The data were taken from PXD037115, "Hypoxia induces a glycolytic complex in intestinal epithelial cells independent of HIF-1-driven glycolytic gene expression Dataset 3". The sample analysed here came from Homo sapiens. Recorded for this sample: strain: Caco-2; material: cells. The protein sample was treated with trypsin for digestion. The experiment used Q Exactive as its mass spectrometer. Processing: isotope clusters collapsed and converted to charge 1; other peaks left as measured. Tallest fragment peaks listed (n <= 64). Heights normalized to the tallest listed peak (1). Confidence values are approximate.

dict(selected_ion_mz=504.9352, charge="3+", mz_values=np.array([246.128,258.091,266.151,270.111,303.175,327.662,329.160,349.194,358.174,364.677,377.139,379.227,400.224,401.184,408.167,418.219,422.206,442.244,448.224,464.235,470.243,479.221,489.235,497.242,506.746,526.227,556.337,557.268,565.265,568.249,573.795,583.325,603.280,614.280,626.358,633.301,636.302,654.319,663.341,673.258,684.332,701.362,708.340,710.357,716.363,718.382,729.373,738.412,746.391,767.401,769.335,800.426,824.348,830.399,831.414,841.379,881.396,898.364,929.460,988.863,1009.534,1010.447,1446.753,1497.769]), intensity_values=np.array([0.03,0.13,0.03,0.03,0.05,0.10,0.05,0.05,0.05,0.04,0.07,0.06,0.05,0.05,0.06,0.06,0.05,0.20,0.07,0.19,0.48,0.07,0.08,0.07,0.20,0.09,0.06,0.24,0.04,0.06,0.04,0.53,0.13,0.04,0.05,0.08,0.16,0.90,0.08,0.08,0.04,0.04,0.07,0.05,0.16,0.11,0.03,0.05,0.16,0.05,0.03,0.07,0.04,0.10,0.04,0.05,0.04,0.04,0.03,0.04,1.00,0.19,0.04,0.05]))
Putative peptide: PC(cam)VLIYIPDGHTK
Confidence: 0.99
Close rivals: none in contention
Calculated monoisotopic mass: 1511.7806 Da | Precursor error: +2.1 ppm | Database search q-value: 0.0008 | Precursor neutral mass: 1511.784 Da | Peptide ends: one end was not made by the enzyme | Order taken from the database: P1-C2, V3-L4, G10-K13
Labelled peaks:
| m/z | ion |
|---|---|
| 654.32 | y6+ |
| 583.33 | b5+ |
| 470.24 | b4+ |
| 557.27 | y5+ |
| 442.24 | y4+ |
| 636.30 | y6-H2O+ |
| 746.39 | b6+ |
| 258.09 | b2+ |
| 327.66 | y6++ |
| 489.24 | internal-YIPD |
| 329.16 | a3+ |
| 767.40 | y7+ |
| 270.11 | internal-PDG |